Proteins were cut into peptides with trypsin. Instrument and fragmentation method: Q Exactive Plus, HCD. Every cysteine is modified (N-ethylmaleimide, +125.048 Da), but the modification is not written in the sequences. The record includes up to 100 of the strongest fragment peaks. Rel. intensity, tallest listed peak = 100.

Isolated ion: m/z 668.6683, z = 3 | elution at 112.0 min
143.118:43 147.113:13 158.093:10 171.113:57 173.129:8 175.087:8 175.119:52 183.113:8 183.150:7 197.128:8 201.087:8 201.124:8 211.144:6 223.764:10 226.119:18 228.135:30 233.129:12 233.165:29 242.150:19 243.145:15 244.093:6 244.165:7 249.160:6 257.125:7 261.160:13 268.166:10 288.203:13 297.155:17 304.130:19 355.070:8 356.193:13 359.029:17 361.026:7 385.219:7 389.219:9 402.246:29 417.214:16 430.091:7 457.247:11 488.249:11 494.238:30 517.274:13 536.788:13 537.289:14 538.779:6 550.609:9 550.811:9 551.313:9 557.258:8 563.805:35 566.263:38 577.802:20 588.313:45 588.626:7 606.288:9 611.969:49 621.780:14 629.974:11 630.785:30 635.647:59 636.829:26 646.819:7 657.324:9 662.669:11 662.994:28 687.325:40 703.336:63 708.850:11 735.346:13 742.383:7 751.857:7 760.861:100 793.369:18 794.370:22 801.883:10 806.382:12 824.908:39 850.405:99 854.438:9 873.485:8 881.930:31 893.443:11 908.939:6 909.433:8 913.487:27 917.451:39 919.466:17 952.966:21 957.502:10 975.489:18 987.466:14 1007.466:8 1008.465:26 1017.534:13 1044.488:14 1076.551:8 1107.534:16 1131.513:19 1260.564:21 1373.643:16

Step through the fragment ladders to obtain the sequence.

A precursor at m/z 668.6683 with charge 3+ means a neutral mass of 2002.983 Da.

y ladder, read from the C-terminal end, beginning with water plus a proton (19.018):
y1 175.119: +156.101 = R
y2 288.203: +113.084 = L/I
y3 402.246: +114.043 = N
y4 517.274: +115.028 = D
y5 588.313: +71.039 = A
y6 703.336: +115.023 = D
y7 850.405: +147.069 = F
y8 987.466: +137.061 = H
y9 1044.488: +57.022 = G
y10 1131.513: +87.025 = S
y11 1260.564: +129.051 = E
y12 1373.643: +113.079 = L/I
MH+ - last y ion: 630.35 = a gap, left open

b-ion ladder, read starting at the N-terminus, from a single proton (1.007):
b2 171.113: +170.106 = maybe A + V, or G + L/I; order not shown
b3 242.150: +71.037 = A
b4 356.193: +114.043 = N
b(n) 873.485: +517.292 = a gap, left open
b(n) 1017.534: +144.049 = maybe G + S; order not shown

Between the cleavages of b 356.193 and y 1373.643, by the precursor mass: 275.16 = maybe F + K; order not shown

Putting the steps together: [gap 170.106]AN[gap 275.16]LESGHFDADNLR. This is not a full sequence. Read L as L or I.

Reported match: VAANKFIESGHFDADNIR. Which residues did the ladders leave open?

170.106 Da is VA, whose residues add up to 170.106.
275.16 Da is KF, whose residues add up to 275.163.
Total: 2002.986 Da calculated, 2002.983 Da from the precursor.

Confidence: 99%
Peak assignments: 143.118 a2; 158.093 y1-17; 171.113 b2; 175.119 y1; 228.135 int NI; 233.165 int FI-28; 242.150 b3; 243.145 int NK; 257.125 int AAN; 261.160 int FI; 288.203 y2; 356.193 b4; 385.219 y3-17; 402.246 y3; 494.238 y8^2+; 517.274 y4; 557.258 y10-18^2+; 566.263 y10^2+; 577.802 b11^2+; 588.313 y5; 611.969 y16^3+; 621.780 y11-18^2+; 630.785 y11^2+; 635.647 y17^3+; 662.669 prec-18^3+; 662.994 prec-17^3+; 687.325 y12^2+; 703.336 y6; 708.850 b13^2+; 751.857 y13-18^2+; 760.861 y13^2+; 793.369 b15-17^2+; 801.883 b15^2+; 824.908 y14^2+; 850.405 y7; 873.485 b8; 881.930 y15^2+; 908.939 y16-17^2+; 909.433 y16-17^2+ isotope; 917.451 y16^2+; 952.966 y17^2+; 987.466 y8; 1017.534 b10; 1044.488 y9; 1131.513 y10; 1260.564 y11; 1373.643 y12